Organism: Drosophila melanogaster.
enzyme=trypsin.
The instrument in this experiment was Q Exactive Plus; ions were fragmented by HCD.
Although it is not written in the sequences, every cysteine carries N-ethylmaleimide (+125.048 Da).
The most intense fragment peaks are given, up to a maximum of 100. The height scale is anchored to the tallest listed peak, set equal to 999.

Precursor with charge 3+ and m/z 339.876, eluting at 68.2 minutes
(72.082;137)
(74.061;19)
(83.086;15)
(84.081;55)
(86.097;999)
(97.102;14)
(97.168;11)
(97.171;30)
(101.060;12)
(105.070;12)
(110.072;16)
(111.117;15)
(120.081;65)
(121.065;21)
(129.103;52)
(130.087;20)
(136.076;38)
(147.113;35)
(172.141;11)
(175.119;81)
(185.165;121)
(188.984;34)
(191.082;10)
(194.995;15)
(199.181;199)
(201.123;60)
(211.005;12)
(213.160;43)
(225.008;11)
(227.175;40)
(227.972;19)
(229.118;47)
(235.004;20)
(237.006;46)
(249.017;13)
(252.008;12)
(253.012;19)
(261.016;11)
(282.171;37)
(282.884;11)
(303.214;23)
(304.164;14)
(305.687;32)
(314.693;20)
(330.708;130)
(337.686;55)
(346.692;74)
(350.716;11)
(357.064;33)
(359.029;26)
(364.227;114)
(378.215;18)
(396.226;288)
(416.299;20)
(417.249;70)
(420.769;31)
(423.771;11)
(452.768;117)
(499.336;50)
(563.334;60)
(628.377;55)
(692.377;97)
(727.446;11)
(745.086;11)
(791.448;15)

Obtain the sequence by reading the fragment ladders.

The precursor's neutral mass is 1016.606 Da, given m/z 339.876 and charge 3+.

Series: y; read from: C-terminus; start: water plus a proton (19.018):
y1 175.119: +156.101 = R
y2 303.214: +128.095 = K
y3 416.299: +113.085 = L/I
y4 563.334: +147.035 = M(+15.99)
y5 692.377: +129.043 = E
y6 791.448: +99.071 = V
The gap from the last y ion to the whole peptide (MH+) is 226.17, which corresponds to a gap consistent with L/I + L/I

Together the steps give [gap 226.17]VEM(+15.99)LKR, with each open stretch written as its mass. Mass does not tell L from I, so L stands for either.

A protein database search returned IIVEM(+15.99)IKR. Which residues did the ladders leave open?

226.17 Da is II, whose residues add up to 226.168.
Whole peptide: calculated 1016.605 Da, measured 1016.606.

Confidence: confident, 99%
Explained peaks: 175.119 is y1, 303.214 is y2, 416.299 is y3, 563.334 is y4, 282.171 is y4²⁺, 692.377 is y5, 346.692 is y5²⁺, 791.448 is y6, 396.226 is y6²⁺, 452.768 is y7²⁺, 227.175 is b2, 499.336 is y4-CH4SO, 628.377 is y5-CH4SO, 314.693 is y5-CH4SO²⁺, 337.686 is y5-H2O²⁺, 727.446 is y6-CH4SO, 364.227 is y6-CH4SO²⁺, 420.769 is y7-CH4SO²⁺, 199.181 is a2, 185.165 is int. IV-CO, 201.123 is int. VE-CO, 213.160 is int. IV, 229.118 is int. VE, 72.082 is V immonium, 84.081 is K-NH3 immonium, 86.097 is L/I immonium